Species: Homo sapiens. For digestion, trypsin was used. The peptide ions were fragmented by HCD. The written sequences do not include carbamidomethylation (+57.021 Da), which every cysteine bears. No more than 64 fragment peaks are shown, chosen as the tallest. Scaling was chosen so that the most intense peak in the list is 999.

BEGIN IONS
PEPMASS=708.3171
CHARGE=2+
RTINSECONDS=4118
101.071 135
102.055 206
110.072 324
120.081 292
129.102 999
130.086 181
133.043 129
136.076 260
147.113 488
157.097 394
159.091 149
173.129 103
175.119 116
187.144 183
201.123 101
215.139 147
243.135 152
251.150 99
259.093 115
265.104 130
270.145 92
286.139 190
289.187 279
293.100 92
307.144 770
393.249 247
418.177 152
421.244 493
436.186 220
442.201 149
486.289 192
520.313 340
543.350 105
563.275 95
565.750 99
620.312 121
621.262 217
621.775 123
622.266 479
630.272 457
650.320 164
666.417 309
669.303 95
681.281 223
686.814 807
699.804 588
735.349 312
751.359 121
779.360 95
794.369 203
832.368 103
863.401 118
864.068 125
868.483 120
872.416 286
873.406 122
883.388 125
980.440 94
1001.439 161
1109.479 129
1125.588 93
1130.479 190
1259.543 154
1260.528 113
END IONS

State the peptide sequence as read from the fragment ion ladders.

The precursor at m/z 708.3171, charge 2+, has a neutral mass of 1414.620 Da.

y series | from C-terminus | start H2O + H+ (19.018):
y1 147.113: +128.095 = K
y2 307.144: +160.031 = C(+57.02)
y3 436.186: +129.042 = E
y4 622.266: +186.080 = W
y5 735.349: +113.083 = L/I
y6 872.416: +137.067 = H
y7 1001.439: +129.023 = E
y9 1259.543: +258.104 = perhaps E + E
Last y -> MH+ (whole peptide): 156.08 = a gap, perhaps R, or G + V

b ladder, starting at 1.007 for a proton, read from the N-terminus:
b? 157.097: +156.090 = a gap, perhaps R, or G + V
b? 286.139: +129.042 = E
b? 681.281: +395.142 = a gap, left open
b? 794.369: +113.088 = L/I
b? 980.440: +186.071 = W
b? 1109.479: +129.039 = E
From the last b ion to the whole peptide (MH+ - H2O): 288.14 = a gap, perhaps C(+57.02) + K

The complement of y 1001.439 lies 129.06 from b 286.139: E

These steps get as far as <gap 156.090>EEEHLWECK, leaving the gaps open. Leu and Ile weigh the same, so both are written L.

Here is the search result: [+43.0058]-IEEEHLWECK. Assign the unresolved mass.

The gap of 156.090 is [+43.0058]-I, calculated 156.090.
The whole peptide comes to 1414.619 Da, against 1414.620 measured.

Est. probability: 99%
Peaks accounted for:
147.113 → y1
307.144 → y2
436.186 → y3
622.266 → y4
735.349 → y5
872.416 → y6
1001.439 → y7
565.750 → y8^2
1259.543 → y9
630.272 → y9^2
157.097 → b1
286.139 → b2
681.281 → b5
794.369 → b6
980.440 → b7
1109.479 → b8
130.086 → y1-NH3
418.177 → y3-H2O
621.262 → y9-H2O^2
129.102 → a1
699.804 → precursor-NH3^2
251.150 → internal HL
259.093 → internal EE
102.055 → imm E
110.072 → imm H
133.043 → imm C(cam)
159.091 → imm W